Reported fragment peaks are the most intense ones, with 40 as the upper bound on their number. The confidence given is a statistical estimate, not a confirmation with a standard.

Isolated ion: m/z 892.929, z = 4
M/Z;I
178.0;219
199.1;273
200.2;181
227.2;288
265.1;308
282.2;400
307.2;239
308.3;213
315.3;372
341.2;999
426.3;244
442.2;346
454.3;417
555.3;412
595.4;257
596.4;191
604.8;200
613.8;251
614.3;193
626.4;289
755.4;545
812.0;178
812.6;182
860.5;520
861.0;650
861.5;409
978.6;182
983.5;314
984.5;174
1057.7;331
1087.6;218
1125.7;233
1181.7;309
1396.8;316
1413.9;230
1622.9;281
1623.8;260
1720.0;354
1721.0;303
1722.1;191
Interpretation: SH(+57.02)C(+57.02)IAEIDKDAVPENLPPLTADFAEDKEVC(+57.02)K
Probability: 20%
Other contenders: (+57.02)-SHC(+57.02)IAEIDKDAVPENLPPLTADFAEDKEVC(+57.02)K [15%]; another sequence or form [65%]
Assigned peaks for the first candidate:
mz,ion
307.2,y2
454.3,y7^2
978.6,y8
1125.7,y9
1720.0,y15
860.5,y15^2
282.2,b2
442.2,b3
555.3,b4
626.4,b5
755.4,b6
983.5,b8
613.8,b10^2
1396.8,b12
604.8,b10-18^2
812.0,b14^2 or y14^2
1622.9,y14 or b14
984.5,b8+i
1721.0,y15+i

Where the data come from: Peptides were produced with trypsin as the protease. The data were collected using HCD fragmentation. Fragments were measured at unit resolution, so match them within 0.5 m/z.